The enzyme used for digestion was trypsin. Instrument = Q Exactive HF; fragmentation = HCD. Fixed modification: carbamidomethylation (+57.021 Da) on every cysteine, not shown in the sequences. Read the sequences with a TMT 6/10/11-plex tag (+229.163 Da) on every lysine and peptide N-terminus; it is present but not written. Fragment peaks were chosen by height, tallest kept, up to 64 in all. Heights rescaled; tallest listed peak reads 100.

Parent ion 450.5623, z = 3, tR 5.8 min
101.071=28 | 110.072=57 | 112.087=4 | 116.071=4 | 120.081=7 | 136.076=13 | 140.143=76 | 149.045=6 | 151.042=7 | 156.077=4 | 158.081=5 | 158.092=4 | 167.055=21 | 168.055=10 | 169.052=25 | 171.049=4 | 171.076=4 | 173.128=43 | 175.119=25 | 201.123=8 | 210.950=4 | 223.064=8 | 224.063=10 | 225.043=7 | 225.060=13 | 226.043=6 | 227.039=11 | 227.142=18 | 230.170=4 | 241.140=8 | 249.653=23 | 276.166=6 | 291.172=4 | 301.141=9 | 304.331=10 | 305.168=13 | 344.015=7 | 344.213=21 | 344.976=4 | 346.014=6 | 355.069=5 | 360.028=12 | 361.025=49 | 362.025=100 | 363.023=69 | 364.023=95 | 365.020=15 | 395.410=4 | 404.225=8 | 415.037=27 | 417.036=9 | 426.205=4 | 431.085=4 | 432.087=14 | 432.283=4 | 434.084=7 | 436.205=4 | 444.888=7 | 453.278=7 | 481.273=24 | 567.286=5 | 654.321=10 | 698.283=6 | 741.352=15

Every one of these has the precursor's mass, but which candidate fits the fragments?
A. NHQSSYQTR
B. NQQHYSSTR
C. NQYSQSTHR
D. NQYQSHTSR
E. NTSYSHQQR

A fits best. Matched b and y ions stand at 10 for A, 3 for B, 2 for C, 2 for D and 2 for E.

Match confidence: confident
Peak assignments: 175.12: y1 | 276.17: y2 | 404.23: y3 | 567.29: y4 | 654.32: y5 | 741.35: y6 | 344.21: b1 | 481.27: b2 | 241.14: b2^2 | 305.17: b3^2 | 158.09: y1-NH3 | 426.21: y7-H2O^2 | 453.28: a2 | 444.89: p-NH3^3 | 101.07: imm Q | 110.07: imm H | 112.09: imm R-NH3 | 136.08: imm Y | 230.17: whole tag